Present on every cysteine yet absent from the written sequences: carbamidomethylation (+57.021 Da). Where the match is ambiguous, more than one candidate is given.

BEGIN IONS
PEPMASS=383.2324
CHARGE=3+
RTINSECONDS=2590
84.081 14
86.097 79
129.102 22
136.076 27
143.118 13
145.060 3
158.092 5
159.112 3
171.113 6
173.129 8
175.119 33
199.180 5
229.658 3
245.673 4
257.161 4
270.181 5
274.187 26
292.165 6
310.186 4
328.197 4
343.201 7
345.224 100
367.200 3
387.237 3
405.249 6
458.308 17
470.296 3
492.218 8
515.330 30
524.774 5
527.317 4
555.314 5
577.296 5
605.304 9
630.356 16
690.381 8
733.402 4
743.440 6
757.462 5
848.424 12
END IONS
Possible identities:
  YKLLN[+0.9840]GLAVR, probability 0.98
PTMs: deamidation on N5
Molecular formula: C53H90N14O14
Theoretical neutral mass: 1146.6761 Da
Precursor error: -0.6 ppm
Intensity explained: 77%
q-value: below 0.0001
Organism: Sordaria macrospora
Measured neutral mass: 1146.675 Da
Explained peaks: 84.081 is immonium K-NH3, 86.097 is immonium L/I, 136.076 is immonium Y, 143.118 is internal GL-CO, 158.092 is y1-NH3, 171.113 is internal GL, 175.119 is y1, 229.658 is y4++, 257.161 is y2-NH3, 274.187 is y2, 292.165 is b2, 328.197 is y3-NH3, 345.224 is y3, 387.237 is b3-H2O, 405.249 is b3, 458.308 is y4, 470.296 is internal KLLN[+0.9840], 515.330 is y5, 630.356 is y6, 690.381 is b6, 743.440 is y7

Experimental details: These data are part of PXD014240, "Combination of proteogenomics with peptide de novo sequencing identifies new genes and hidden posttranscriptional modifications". Sample from Sordaria macrospora. Experimental condition: strain: R19027 (wild type); genotype: wild type; genome: PRJNA391581; material: mycelium; time: 7 days; medium: BMM liquid medium; method: trypsin digestion, pH 8. The digestion used trypsin.